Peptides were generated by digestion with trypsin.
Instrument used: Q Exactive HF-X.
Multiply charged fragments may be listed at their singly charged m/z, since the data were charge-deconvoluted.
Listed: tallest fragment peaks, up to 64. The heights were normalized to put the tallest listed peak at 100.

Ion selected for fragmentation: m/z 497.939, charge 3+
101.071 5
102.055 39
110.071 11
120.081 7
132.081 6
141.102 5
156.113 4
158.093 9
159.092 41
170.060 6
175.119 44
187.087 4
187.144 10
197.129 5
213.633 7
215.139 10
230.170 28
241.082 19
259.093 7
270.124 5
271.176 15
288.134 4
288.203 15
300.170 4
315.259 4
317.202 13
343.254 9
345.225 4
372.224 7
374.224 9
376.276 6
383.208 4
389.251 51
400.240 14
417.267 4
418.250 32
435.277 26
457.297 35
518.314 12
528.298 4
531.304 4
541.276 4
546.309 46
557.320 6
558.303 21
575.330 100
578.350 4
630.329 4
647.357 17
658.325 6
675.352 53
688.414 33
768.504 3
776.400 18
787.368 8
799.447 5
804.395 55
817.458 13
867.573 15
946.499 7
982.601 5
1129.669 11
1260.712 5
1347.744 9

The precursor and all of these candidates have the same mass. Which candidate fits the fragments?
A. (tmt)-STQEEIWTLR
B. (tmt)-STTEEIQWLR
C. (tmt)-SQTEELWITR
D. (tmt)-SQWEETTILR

Choose A, (tmt)-STQEEIWTLR. Match counts for b and y ions: 12 for A, 4 for B, 10 for C and 3 for D.

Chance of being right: 0.99
Peak annotations:
175.119: y1
288.203: y2
389.251: y3
575.330: y4
688.414: y5
817.458: y6
946.499: y7
317.202: b1
418.250: b2
546.309: b3
675.352: b4
804.395: b5
158.093: y1-NH3
271.176: y2-NH3
372.224: y3-NH3
557.320: y4-H2O
558.303: y4-NH3
799.447: y6-H2O
400.240: b2-H2O
528.298: b3-H2O
658.325: b4-NH3
787.368: b5-NH3
518.314: a3
647.357: a4
776.400: a5
187.144: TL-CO internal
197.129: TL-H2O internal
215.139: TL internal
241.082: EE-H2O internal
259.093: EE internal
270.124: WT-H2O internal
288.134: WT internal
300.170: IW internal
101.071: imm Q
102.055: imm E
159.092: imm W
230.170: whole tag